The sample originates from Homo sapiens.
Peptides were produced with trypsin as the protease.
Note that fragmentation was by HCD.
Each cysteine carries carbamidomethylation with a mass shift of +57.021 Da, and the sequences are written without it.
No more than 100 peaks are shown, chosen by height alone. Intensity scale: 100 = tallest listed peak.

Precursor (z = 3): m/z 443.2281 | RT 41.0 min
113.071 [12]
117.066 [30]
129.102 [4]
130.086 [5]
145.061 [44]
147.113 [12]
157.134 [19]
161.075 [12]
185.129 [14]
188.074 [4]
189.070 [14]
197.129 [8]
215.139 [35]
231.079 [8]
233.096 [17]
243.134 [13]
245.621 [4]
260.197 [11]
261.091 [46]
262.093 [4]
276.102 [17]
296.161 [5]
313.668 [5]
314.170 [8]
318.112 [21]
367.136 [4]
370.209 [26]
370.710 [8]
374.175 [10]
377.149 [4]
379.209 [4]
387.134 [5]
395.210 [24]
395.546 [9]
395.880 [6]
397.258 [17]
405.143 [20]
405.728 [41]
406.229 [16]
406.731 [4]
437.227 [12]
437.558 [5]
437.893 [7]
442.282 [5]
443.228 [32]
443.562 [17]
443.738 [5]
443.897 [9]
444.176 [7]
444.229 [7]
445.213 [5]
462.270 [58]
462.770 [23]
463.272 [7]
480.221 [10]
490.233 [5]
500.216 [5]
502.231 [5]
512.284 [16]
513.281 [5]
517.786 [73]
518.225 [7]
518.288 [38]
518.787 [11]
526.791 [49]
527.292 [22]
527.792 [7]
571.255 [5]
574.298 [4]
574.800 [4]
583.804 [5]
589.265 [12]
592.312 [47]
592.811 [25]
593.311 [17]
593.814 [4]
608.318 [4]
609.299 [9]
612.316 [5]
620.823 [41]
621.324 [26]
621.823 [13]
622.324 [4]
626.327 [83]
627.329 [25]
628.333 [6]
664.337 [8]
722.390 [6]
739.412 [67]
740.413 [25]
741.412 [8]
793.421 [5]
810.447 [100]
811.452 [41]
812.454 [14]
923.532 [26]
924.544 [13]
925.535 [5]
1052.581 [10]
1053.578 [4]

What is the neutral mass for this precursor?
1326.662 Da [(m/z − 1.00728) × 3].

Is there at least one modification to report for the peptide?
Yes (deamidation on Q4).

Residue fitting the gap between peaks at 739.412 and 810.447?
The separation is 71.035, consistent with alanine (A) at residue mass 71.037.

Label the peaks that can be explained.
147.113 y(1) +K, 260.197 y(2) +L, 397.258 y(3) +H, 512.284 y(4) +D, 626.327 y(5) +N, 313.668 y(5)(2+), 739.412 y(6) +L, 370.209 y(6)(2+), 810.447 y(7) +A, 405.728 y(7)(2+), 923.532 y(8) +I, 462.270 y(8)(2+), 1052.581 y(9) +Q[+0.9840], 526.791 y(9)(2+), 592.312 y(10)(2+) +M, 395.210 y(10)(3+), 620.823 y(11)(2+) +G, 145.061 b(2) +SG, 276.102 b(3) +M, 405.143 b(4) +Q[+0.9840], 518.225 b(5) +I, 589.265 b(6) +A, 129.102 y(1)-18, 130.086 y(1)-17, 608.318 y(5)-18, 609.299 y(5)-17, 722.390 y(6)-17, 793.421 y(7)-17, 517.786 y(9)-18(2+), 583.804 y(10)-17(2+), 387.134 b(4)-18, 500.216 b(5)-18, 571.255 b(6)-18, 117.066 a(2), 377.149 a(4), 490.233 a(5), 437.227 parent-18(3+), 443.228 parent(3+), 664.337 parent(2+), 157.134 int. IA-28, 161.075 int. GM-28, 185.129 int. IA, 189.070 int. GM, 215.139 int. Q[+0.9840]I-28, 233.096 int. MQ[+0.9840]-28, 243.134 int. Q[+0.9840]I, 261.091 int. MQ[+0.9840], 314.170 int. Q[+0.9840]IA, 318.112 int. GMQ[+0.9840], 367.136 int. NDH, 374.175 int. MQ[+0.9840]I, 445.213 int. MQ[+0.9840]IA, 480.221 int. LNDH, 262.093 int. MQ[+0.9840] 13C, 370.710 y(6)(2+) 13C, 395.546 y(10)(3+) 13C, 395.880 y(10)(3+) 13C2, 406.229 y(7)(2+) 13C, 406.731 y(7)(2+) 13C2, 437.558 parent-18(3+) 13C, 437.893 parent-18(3+) 13C2, 443.562 parent(3+) 13C, 443.897 parent(3+) 13C2, 444.229 parent(3+) 13C3, 462.770 y(8)(2+) 13C, 463.272 y(8)(2+) 13C2, 518.288 y(9)-18(2+) 13C, 518.787 y(9)-18(2+) 13C2, 527.292 y(9)(2+) 13C, 527.792 y(9)(2+) 13C2, 592.811 y(10)(2+) 13C, 593.311 y(10)(2+) 13C2, 593.814 y(10)(2+) 13C3, 621.324 y(11)(2+) 13C, 621.823 y(11)(2+) 13C2, 622.324 y(11)(2+) 13C3, 627.329 y(5) 13C, 628.333 y(5) 13C2, 740.413 y(6) 13C, 741.412 y(6) 13C2, 811.452 y(7) 13C, 812.454 y(7) 13C2, 1053.578 y(9) 13C

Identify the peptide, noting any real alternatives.
SGMQ[+0.9840]IALNDHLK
ID confidence: confident, 99%
Alternative assignments: none found